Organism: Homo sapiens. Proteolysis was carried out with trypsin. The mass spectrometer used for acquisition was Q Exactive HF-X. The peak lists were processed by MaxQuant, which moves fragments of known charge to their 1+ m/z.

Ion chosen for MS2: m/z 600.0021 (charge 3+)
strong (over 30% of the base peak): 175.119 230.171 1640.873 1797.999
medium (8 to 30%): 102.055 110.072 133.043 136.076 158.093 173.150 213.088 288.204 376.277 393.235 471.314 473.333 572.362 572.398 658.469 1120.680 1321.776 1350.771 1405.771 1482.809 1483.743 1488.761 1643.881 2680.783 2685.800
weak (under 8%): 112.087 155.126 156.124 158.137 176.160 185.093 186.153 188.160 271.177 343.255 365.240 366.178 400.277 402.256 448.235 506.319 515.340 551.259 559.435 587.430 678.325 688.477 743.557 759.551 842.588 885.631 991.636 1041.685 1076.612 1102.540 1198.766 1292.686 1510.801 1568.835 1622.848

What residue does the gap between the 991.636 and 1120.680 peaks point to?
Between the peaks lies a gap of 129.044, matching glutamate (E), for which the residue mass is 129.043.

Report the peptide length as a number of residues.
Number of residues: 10.

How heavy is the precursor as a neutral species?
Computed: 1796.984 Da. Method: (m/z − 1.00728) × 3.

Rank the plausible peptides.
[+229.1629]-YIQK[+229.1629]ETEC[+57.0215]LR 99%

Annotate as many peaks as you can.
230.171 = tag ion | 1797.999 = p | 175.119 = y1 | 288.204 = y2 | 393.235 = b1 | 1350.771 = b7 | 158.093 = y1-NH3 | 1405.771 = y9 | 136.076 = immonium Y | 1120.680 = b5 | 102.055 = immonium E | 1482.809 = a8 | 133.043 = immonium C(cam) | 506.319 = b2 | 112.087 = immonium R-NH3 | 678.325 = y5 | 448.235 = y3 | 991.636 = b4 | 365.240 = a1 | 1510.801 = b8 | 271.177 = y2-NH3 | 1292.686 = y8

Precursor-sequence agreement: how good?
Using the theoretical m/z of 600.0026, one obtains an error of -0.9 ppm.

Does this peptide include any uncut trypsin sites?
1 skipped, after K4.

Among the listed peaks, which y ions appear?
y1, y2, y3, y5, y8 and y9.